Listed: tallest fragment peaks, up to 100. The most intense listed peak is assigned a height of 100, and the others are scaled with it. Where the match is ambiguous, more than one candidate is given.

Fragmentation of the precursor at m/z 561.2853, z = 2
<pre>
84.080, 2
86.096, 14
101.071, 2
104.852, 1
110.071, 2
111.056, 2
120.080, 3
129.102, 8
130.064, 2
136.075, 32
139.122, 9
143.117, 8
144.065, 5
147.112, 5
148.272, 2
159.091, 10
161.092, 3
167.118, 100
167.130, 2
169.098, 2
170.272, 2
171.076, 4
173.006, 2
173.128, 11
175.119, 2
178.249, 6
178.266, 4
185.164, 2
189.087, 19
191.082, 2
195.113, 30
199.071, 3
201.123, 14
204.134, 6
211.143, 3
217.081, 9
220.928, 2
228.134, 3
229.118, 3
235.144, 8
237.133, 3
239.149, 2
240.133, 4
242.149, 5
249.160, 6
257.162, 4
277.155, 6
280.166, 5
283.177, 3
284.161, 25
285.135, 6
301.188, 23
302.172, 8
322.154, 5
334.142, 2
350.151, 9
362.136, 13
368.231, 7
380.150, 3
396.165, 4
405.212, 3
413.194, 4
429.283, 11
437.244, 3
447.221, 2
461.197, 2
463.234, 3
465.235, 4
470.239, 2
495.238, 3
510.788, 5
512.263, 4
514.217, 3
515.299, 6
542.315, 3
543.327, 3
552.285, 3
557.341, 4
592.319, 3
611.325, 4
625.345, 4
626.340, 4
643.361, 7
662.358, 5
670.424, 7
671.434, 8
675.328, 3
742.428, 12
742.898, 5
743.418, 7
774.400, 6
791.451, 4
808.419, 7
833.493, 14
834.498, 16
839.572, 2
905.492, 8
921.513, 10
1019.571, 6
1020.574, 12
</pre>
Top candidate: DTYVQFHVL, probable, 85%
Chemical formula: C53H76N12O15; Monoisotopic mass: 1120.5553 Da; Precursor error: +0.7 ppm; Cleavages seen: 5 of 8; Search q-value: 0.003; Peptide ends: one end was not made by the enzyme
Fragment assignments: imm(L/I) at 86.096, imm(Q) at 101.071, imm(H) at 110.071, imm(F) at 120.080, imm(Y) at 136.075, a2 at 189.087, b2-H2O at 199.071, b2 at 217.081, b3-H2O at 362.136, y3 at 368.231, b3 at 380.150, int QFH at 413.194, int VQFH at 512.263, y4 at 515.299, prec-H2O 2+ at 552.285, y5 at 643.361, y6 at 742.428, y7 at 905.492

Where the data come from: Conditions of this sample: organism: Saccharomyces cerevisiae. Peptides were generated by digestion with trypsin. Method used for fragmentation: HCD.